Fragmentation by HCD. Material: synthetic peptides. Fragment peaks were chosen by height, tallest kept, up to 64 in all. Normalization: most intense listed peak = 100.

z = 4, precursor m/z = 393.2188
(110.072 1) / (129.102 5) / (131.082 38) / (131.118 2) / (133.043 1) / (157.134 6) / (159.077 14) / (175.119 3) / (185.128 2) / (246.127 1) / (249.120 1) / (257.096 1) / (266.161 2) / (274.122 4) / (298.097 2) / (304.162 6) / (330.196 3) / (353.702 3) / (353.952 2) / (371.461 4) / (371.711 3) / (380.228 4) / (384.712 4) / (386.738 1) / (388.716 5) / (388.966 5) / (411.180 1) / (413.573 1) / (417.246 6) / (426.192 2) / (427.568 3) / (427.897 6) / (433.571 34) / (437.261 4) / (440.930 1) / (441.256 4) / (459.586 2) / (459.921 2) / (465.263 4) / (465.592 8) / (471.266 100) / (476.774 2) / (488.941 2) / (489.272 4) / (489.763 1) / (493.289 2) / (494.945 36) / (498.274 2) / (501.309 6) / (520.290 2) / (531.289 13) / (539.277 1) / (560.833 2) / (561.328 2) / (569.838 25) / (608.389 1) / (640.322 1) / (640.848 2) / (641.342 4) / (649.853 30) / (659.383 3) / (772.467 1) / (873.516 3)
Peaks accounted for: {"y(1)": 175.119, "y(2)": 304.162, "y(3)": 417.246, "y(4)": 531.289, "y(5)": 659.383, "y(5)++": 330.196, "y(6)": 772.467, "y(6)++": 386.738, "y(7)": 873.516, "y(7)++": 437.261, "y(8)++": 501.309, "y(9)++": 569.838, "y(9)+++": 380.228, "y(10)++": 649.853, "y(10)+++": 433.571, "y(11)+++": 471.266, "y(11)++++": 353.702, "y(12)+++": 494.945, "y(12)++++": 371.461, "b(2)": 159.077, "b(9)++": 520.290, "y(9)-H2O++": 560.833, "y(9)-NH3++": 561.328, "y(10)-H2O++": 640.848, "y(10)-NH3++": 641.342, "a(2)": 131.082, "precursor-H2O++++": 388.716, "precursor-NH3++++": 388.966, "internal AI-CO": 157.134, "internal AI": 185.128, "internal IC[+57.0215]-CO": 246.127, "internal HK": 266.161, "internal IC[+57.0215]": 274.122, "internal C[+57.0215]H": 298.097, "internal IC[+57.0215]H": 411.180, "internal C[+57.0215]HK": 426.192, "internal IC[+57.0215]HK": 539.277, "immonium H": 110.072, "immonium C(cam)": 133.043, "y(11)++++ isotope": 353.952, "y(12)++++ isotope": 371.711}
Peptide: SAIC[+57.0215]HKTLKNIER
Estimated probability: 0.99
Molecular formula: C66H116N22O20S
Precursor mass error: +0.3 ppm
Intensity explained: 87%
Observed mass: 1568.846 Da